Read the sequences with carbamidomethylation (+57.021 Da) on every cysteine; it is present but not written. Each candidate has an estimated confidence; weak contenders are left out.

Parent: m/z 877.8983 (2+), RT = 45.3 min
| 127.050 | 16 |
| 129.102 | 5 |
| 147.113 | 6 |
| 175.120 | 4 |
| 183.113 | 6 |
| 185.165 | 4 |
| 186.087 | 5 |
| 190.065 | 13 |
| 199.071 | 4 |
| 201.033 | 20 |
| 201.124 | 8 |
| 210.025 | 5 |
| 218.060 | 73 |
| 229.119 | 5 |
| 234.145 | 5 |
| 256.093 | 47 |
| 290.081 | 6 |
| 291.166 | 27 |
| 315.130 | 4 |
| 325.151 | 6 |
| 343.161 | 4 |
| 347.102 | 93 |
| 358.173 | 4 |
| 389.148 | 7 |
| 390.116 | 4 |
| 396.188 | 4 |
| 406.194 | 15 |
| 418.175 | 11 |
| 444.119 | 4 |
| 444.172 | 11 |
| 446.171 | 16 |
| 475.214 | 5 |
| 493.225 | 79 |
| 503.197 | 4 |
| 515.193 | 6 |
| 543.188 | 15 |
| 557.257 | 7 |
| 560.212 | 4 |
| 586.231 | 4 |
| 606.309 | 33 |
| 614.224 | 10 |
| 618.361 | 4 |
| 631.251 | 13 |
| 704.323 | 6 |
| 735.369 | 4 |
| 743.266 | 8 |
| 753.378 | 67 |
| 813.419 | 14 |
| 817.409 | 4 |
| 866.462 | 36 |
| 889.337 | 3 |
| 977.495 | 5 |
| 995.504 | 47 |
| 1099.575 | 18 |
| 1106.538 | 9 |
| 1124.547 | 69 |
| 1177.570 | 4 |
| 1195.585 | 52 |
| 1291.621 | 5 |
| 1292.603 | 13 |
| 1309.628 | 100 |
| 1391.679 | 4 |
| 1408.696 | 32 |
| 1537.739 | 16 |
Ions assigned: 147.113 [y1 +K], 234.145 [y2 +S], 291.166 [y3 +G], 406.194 [y4 +D], 493.225 [y5 +S], 606.309 [y6 +I], 753.378 [y7 +F], 866.462 [y8 +I], 995.504 [y9 +E], 1124.547 [y10 +E], 1195.585 [y11 +A], 1309.628 [y12 +N], 1408.696 [y13 +V], 1537.739 [y14 +E], 218.060 [b2 +GC], 347.102 [b3 +E], 446.171 [b4 +V], 560.212 [b5 +N], 631.251 [b6 +A], 889.337 [b8 +EE], 129.102 [y1-H2O], 475.214 [y5-H2O], 735.369 [y7-H2O], 977.495 [y9-H2O], 1106.538 [y10-H2O], 1177.570 [y11-H2O], 1291.621 [y12-H2O], 1292.603 [y12-NH3], 1391.679 [y13-NH3], 543.188 [b5-NH3], 614.224 [b6-NH3], 743.266 [b7-NH3], 190.065 [a2], 418.175 [a4], 183.113 [IS-H2O internal], 186.087 [NA internal], 201.124 [IS internal], 229.119 [EV internal], 290.081 [CE internal], 315.130 [NAE internal], 325.151 [EVN-H2O internal], 343.161 [EVN internal], 389.148 [CEV internal], 444.172 [NAEE internal]
Best hit: GCEVNAEEIFISDGSK
Probability: 0.99
Mods: only the fixed ones | Calculated mass: 1753.7829 Da | Share of listed intensity explained: 84% | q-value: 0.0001 | Protein match: LL-diaminopimelate aminotransferase (dapL, Q55828) | Protein positions: 94-109 | Species: Synechocystis sp. | Precursor neutral mass: 1753.782 Da

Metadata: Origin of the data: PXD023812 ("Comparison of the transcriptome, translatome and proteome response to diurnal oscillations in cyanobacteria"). The sample comes from Synechocystis sp. PCC 6803 substr. GT-I. Conditions of this sample: strain: PCC 6803 substrain GT-I; material: cells; medium: BG-11; setting: turbidostat photobioreactor, artificial day-night light regime, 7% CO2. Protease for the digest: trypsin. The spectra come from Q Exactive HF, and fragmentation was by HCD.